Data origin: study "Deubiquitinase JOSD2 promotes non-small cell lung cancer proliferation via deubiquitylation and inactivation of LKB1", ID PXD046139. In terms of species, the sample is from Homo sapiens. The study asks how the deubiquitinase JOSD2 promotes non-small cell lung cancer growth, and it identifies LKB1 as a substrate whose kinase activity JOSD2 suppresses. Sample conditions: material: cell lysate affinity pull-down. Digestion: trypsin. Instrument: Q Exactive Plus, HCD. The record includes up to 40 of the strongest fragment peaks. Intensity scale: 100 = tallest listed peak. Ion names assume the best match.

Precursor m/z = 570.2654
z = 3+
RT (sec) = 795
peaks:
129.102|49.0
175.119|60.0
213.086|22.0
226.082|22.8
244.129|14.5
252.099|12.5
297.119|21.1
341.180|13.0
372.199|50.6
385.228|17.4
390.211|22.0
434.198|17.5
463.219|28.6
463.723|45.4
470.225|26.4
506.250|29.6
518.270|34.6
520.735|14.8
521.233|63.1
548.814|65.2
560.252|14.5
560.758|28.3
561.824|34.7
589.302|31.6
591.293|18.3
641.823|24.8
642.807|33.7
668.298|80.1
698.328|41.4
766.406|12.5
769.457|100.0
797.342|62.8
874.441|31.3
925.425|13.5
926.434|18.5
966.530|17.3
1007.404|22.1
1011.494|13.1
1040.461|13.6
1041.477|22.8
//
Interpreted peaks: 175.119 is y1 | 390.211 is y3 | 518.270 is y4 | 589.302 is y5 | 874.441 is y8 | 1011.494 is y9 | 506.250 is y9^2 | 642.807 is y11^2 | 226.082 is b2 | 297.119 is b3 | 1007.404 is b9 | 372.199 is y3-H2O | 698.328 is y12-NH3^2
Putative IDs:
  (-17.03)-QNAQC(+57.02)LHGDIAQSQR (confidence 0.99)
Elemental formula: C68H109N25O25S
Monoisotopic mass: 1707.7747 Da
Precursor error: -0.2 ppm
Matched intensity: 33%
Bond coverage: 10 of 14
Source protein: ATP-dependent RNA helicase DDX50 (DDX50, Q9BQ39)
Location: 413-427
Precursor neutral mass: 1707.774 Da